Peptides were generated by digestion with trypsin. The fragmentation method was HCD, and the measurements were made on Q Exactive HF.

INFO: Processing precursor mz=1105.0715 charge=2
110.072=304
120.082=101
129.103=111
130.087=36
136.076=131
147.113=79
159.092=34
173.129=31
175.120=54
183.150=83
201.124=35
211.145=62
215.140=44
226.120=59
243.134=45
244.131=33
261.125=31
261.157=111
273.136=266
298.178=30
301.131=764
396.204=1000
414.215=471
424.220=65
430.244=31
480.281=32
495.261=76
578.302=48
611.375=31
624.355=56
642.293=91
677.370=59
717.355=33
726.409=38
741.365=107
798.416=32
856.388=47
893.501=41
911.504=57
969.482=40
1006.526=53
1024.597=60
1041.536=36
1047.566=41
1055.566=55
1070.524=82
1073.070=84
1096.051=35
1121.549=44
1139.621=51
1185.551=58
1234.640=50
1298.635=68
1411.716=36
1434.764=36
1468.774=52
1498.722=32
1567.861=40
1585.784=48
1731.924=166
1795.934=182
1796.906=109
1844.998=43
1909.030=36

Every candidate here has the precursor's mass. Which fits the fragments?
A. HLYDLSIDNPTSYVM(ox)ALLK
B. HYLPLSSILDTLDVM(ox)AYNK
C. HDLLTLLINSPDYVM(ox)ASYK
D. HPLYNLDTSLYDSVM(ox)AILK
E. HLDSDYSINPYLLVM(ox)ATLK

It is B, HYLPLSSILDTLDVM(ox)AYNK.

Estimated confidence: high
Fragment annotation:
b3-H2O: 396.20
b2: 301.13
b3: 414.22
Imm-H: 110.07
a2: 273.14
y16: 1795.93
y16-CH4SO: 1731.92
Imm-Y: 136.08
y2: 261.16
y1-H2O: 129.10
y6: 741.37
y5: 642.29
precursor-CH4SO(2+): 1073.07
internal LP-CO: 183.15
y9: 1070.52
y1: 147.11
y4: 495.26
y11: 1298.64
y3: 424.22
internal LP: 211.15
b9: 1024.60
b12(2+): 677.37
y10: 1185.55
b8: 911.50
b5: 624.36
y9-CH4SO: 1006.53
b13: 1468.77
b10: 1139.62
y11-CH4SO: 1234.64
y14: 1585.78
y7: 856.39
y10-CH4SO: 1121.55
internal TL: 215.14
y17-CH4SO: 1845.00
b8-H2O: 893.50
b14: 1567.86
y8: 969.48
y12: 1411.72
y1-NH3: 130.09
y17: 1909.03
precursor-H2O(2+): 1096.05
internal LS: 201.12
y2-NH3: 244.13
b7: 798.42
internal LS-CO: 173.13
internal PLSSIL: 611.38
internal PLS: 298.18